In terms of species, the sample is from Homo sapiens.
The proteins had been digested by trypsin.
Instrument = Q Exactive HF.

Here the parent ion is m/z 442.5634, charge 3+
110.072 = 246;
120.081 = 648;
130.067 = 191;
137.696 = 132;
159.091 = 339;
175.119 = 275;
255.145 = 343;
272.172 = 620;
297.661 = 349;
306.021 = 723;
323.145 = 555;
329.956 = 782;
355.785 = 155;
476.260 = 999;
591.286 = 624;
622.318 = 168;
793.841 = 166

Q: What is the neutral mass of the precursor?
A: Result 1324.668 Da; calc: (m/z − 1.00728) × 3.

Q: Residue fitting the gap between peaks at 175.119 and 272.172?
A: The observed gap, 97.053, agrees with the residue mass of proline (P), 97.053.

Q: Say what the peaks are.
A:
* 175.12 = y1 +R
* 272.17 = y2 +P
* 476.26 = y4 +GF
* 591.29 = y5 +D
* 323.15 = b3 +GQH
* 622.32 = b5 +WL
* 255.15 = y2-NH3
* 110.07 = H immonium
* 120.08 = F immonium
* 159.09 = W immonium

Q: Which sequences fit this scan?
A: GQHWLLDGFPR (0.99)

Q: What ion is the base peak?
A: Identity of m/z 476.260: y4 - the last 4 residues (GFPR), charge 1+.

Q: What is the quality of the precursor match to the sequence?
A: Referenced to the computed m/z of 442.5632, the error is +0.5 ppm.

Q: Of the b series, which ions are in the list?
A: b3 and b5.